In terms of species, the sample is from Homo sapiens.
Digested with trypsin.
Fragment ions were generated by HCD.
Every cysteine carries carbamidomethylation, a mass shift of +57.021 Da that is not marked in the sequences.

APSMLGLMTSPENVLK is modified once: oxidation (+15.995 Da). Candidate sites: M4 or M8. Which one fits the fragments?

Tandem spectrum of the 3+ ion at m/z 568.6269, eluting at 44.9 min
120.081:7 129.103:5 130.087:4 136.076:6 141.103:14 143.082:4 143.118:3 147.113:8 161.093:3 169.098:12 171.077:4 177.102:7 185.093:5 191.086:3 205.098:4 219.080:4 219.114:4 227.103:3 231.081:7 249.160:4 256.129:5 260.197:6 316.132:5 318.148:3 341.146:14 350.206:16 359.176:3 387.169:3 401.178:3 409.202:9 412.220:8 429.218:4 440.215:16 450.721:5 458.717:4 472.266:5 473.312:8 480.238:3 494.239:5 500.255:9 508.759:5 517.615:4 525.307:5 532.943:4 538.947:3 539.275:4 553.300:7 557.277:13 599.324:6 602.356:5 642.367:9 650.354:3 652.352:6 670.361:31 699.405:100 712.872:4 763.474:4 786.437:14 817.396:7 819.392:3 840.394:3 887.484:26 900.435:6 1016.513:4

Ion(s) b5+ at 500.255, b6+ at 557.277 and b7+ at 670.361: match for M8, no match for M4. The modification is located at M8, i.e. APSMLGLM[+15.9949]TSPENVLK.

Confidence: very strong, 99%
Annotation:
147.113 y1+ +K
260.197 y2+ +L
473.312 y4+ +NV
602.356 y5+ +E
699.405 y6+ +P
350.206 y6++
786.437 y7+ +S
887.484 y8+ +T
169.098 b2+ +AP
256.129 b3+ +S
387.169 b4+ +M
500.255 b5+ +L
557.277 b6+ +G
670.361 b7+ +L
817.396 b8+ +M[+15.9949]
129.103 y1-H2O+
130.087 y1-NH3+
1016.513 y9-H2O+
508.759 y9-H2O++
650.354 y12-H2O++
652.352 b7-H2O+
900.435 b9-H2O+
141.103 a2+
359.176 a4+
642.367 a7+
185.093 internal-PS
191.086 internal-SM-CO
219.080 internal-SM
227.103 internal-PE
316.132 internal-PSM
318.148 internal-GLM[+15.9949]
341.146 internal-PEN
429.218 internal-PSML
440.215 internal-PENV
553.300 internal-PENVL
599.324 internal-PSMLGL